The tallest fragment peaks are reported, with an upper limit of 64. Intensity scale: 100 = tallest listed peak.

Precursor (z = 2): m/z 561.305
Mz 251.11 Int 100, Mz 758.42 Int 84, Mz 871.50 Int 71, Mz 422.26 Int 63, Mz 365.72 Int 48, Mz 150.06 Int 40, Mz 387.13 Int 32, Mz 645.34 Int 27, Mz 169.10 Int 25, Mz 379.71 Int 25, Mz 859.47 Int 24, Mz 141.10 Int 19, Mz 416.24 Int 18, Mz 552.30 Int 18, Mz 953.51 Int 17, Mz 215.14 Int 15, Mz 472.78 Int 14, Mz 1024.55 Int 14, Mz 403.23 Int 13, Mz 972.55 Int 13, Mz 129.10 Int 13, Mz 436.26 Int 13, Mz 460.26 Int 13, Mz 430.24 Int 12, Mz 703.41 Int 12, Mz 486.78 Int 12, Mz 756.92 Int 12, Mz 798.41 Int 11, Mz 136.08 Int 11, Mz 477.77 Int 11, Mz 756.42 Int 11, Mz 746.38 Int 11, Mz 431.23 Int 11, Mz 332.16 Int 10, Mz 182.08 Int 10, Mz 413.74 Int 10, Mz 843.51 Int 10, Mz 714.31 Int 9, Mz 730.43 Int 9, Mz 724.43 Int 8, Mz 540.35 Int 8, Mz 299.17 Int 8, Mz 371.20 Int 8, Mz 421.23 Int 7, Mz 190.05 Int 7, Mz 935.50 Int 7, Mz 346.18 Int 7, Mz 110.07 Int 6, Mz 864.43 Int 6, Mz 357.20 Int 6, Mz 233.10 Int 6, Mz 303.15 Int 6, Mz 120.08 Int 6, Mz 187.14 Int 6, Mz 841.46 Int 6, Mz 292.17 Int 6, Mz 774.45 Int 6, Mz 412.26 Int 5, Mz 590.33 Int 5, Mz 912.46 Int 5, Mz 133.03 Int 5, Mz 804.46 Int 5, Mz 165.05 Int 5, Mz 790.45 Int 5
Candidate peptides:
1) PAYKGQILTM, probability 0.99
Monoisotopic mass: 1120.5951 Da
Protein match: Carbamoyl-phosphate synthase [ammonia], mitochondrial (CPS1, P31327)
Residues: 87-96
Measured neutral mass: 1120.595 Da
Stretches of unproven order: G5-Q6
Fragment matches:
  251.11 y2
  758.42 b7
  871.50 b8
  150.06 y1
  645.34 b6
  169.10 b2
  379.71 b7²⁺
  141.10 a2
  552.30 parent-H2O²⁺
  953.51 y8
  215.14 LT internal
  1024.55 y9
  972.55 b9
  436.26 b8²⁺
  460.26 b4
  486.78 b9²⁺
  136.08 Y immonium
  477.77 b9-H2O²⁺
  332.16 b3
  843.51 a8
  730.43 a7
  299.17 GQI internal
  371.20 b7-NH3²⁺
  935.50 y8-H2O
  346.18 y3-H2O
  233.10 y2-H2O
  187.14 LT-CO internal
  292.17 YK internal
  412.26 GQIL internal
  790.45 y7

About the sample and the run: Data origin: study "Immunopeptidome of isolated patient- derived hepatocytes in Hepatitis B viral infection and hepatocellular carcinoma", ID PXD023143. Sampled organism(s): Homo sapiens. The study maps HLA class I peptides presented by primary hepatocytes isolated from liver tissue of patients with HBV infection and/or hepatocellular carcinoma, to find HBV-derived and tumour-associated antigen peptides for immunotherapy. Hepatocytes from tumour-free and tumour tissues were isolated without perfusion, HLA-I complexes were immunoprecipitated, and the eluted peptides were identified by LC-MS/MS. Sample details: extract: HLA-I bound peptides (immunoprecipitation). Protease digestion: not performed. Instrument: Orbitrap Fusion Lumos, HCD.